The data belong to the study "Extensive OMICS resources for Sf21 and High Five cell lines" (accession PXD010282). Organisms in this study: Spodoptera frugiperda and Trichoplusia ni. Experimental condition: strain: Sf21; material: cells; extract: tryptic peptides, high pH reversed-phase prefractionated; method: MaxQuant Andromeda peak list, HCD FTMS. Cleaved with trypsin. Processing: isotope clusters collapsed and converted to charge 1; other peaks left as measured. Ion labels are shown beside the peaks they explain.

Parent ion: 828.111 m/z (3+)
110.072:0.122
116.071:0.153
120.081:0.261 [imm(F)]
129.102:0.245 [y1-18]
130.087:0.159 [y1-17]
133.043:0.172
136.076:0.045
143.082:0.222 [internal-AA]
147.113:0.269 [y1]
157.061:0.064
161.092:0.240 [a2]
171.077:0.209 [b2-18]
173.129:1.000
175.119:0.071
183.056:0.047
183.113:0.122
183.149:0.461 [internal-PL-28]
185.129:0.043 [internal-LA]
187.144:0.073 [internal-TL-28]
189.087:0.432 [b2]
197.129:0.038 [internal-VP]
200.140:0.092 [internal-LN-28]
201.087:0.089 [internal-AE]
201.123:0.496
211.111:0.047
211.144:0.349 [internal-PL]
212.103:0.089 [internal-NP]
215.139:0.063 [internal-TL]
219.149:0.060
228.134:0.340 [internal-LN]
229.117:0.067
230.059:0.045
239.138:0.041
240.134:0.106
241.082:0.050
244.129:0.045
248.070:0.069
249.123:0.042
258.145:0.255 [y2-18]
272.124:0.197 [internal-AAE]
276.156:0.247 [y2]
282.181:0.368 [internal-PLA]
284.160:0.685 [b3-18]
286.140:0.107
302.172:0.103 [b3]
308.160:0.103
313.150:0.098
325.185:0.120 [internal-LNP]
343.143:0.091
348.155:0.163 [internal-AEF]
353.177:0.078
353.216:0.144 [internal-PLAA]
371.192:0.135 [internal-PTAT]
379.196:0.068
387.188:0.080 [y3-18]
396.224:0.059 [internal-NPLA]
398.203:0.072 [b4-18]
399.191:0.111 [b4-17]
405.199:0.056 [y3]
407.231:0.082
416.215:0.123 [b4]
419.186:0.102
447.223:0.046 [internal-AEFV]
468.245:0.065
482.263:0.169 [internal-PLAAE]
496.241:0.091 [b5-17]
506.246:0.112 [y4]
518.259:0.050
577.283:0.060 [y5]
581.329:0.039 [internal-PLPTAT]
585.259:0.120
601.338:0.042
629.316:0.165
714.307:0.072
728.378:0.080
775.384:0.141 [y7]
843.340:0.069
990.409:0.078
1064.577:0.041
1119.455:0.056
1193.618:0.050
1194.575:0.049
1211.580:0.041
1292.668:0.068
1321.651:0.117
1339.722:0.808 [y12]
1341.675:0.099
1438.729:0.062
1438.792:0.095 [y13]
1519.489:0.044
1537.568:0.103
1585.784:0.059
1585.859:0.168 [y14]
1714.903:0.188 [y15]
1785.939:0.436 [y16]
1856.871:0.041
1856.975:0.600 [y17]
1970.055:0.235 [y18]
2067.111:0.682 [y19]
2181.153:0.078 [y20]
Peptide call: STLNPLAAEFVPTRPLPTATEEK (prob. 0.99)
Share of listed intensity explained: 67%; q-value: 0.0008; Precursor neutral mass: 2481.311 Da